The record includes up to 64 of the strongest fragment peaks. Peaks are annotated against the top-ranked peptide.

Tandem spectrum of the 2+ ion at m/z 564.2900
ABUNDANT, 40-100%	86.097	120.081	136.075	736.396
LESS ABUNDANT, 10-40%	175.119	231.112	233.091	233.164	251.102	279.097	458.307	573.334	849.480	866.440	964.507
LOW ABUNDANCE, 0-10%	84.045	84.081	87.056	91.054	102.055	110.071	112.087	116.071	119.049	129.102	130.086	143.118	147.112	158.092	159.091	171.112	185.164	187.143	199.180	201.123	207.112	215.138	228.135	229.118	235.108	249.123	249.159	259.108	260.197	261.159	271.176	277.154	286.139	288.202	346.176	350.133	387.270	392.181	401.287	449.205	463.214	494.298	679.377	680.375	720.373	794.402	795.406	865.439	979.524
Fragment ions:
m/z 175.119: y1 +R
m/z 288.202: y2 +L
m/z 387.270: y3 +V
m/z 458.307: y4 +A
m/z 573.334: y5 +D
m/z 736.396: y6 +Y
m/z 849.480: y7 +I
m/z 964.507: y8 +D
m/z 279.097: b2 +YD
m/z 392.181: b3 +I
m/z 158.092: y1-NH3
m/z 271.176: y2-NH3
m/z 251.102: a2
m/z 143.118: internal AV-CO
m/z 171.112: internal AV
m/z 201.123: internal DI-CO
m/z 229.118: internal DI
m/z 249.159: internal IY-CO
m/z 277.154: internal IY
m/z 286.139: internal DAV
m/z 350.133: internal YDA
m/z 449.205: internal YDAV
m/z 463.214: internal IYDA
m/z 86.097: immonium L/I
m/z 112.087: immonium R-NH3
m/z 136.075: immonium Y
Suggested sequence: YDIYDAVLR [0.99]
Modified residues: none
Formula: C52H78N12O16
Bond coverage: 8 of 8
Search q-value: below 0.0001
Protein: ENTH domain-containing protein (PTTT1_LOCUS24079, A0A8J9S9L4)
Residues: 291-299
Measured neutral mass: 1126.565 Da
Residues the ladder does not order: none

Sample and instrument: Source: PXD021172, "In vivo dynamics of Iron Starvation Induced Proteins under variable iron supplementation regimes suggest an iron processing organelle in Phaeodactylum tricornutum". The sample material stems from Phaeodactylum tricornutum. Experimental condition: material: cells. The proteins were cleaved with trypsin. Spectra from Q Exactive Plus.